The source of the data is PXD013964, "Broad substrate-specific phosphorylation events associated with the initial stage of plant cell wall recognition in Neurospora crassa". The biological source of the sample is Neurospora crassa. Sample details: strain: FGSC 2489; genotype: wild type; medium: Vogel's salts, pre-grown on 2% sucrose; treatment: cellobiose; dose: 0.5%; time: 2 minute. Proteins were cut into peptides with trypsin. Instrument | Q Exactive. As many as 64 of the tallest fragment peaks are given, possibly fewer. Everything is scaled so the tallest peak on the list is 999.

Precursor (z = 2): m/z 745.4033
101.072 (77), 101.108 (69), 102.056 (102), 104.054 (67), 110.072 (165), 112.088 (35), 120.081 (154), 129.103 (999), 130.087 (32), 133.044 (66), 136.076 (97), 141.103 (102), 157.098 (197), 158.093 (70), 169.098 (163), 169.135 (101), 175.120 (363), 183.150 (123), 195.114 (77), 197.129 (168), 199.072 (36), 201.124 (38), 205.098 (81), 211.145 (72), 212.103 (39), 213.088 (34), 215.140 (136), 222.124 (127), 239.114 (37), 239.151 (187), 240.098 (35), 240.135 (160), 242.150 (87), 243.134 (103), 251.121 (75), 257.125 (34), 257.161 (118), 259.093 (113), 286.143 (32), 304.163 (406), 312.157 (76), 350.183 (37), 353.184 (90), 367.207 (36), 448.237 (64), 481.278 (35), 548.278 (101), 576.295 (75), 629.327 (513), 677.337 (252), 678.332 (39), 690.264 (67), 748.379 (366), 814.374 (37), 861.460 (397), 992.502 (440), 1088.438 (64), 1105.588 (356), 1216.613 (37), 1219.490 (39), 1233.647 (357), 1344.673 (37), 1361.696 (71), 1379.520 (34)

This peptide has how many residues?
Residues: 12.

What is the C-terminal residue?
Arginine (R).

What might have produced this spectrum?
KQQLMLATQLC(+57.02)R
Certainty: 0.99

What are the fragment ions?
Imm-Q	101.072
a1	101.108
Imm-M	104.054
Imm-R-NH3	112.088
Imm-C(cam)	133.044
y1-NH3	158.093
y1	175.120
b2-H2O	239.151
b2-NH3	240.135
int QL	242.150
int QQ	257.125
b2	257.161
b3-H2O	367.207
y3	448.237
b4-NH3	481.278
y4	576.295
y5	677.337
y6	748.379
y7	861.460
y8	992.502
y9	1105.588
y10-NH3	1216.613
y10	1233.647
y11-NH3	1344.673
y11	1361.696

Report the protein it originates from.
T-complex protein 1 subunit epsilon (NCU03980, Q7RXK1), residues 521 to 532.

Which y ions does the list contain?
y1, y3, y4, y5, y6, y7, y8, y9, y10 and y11.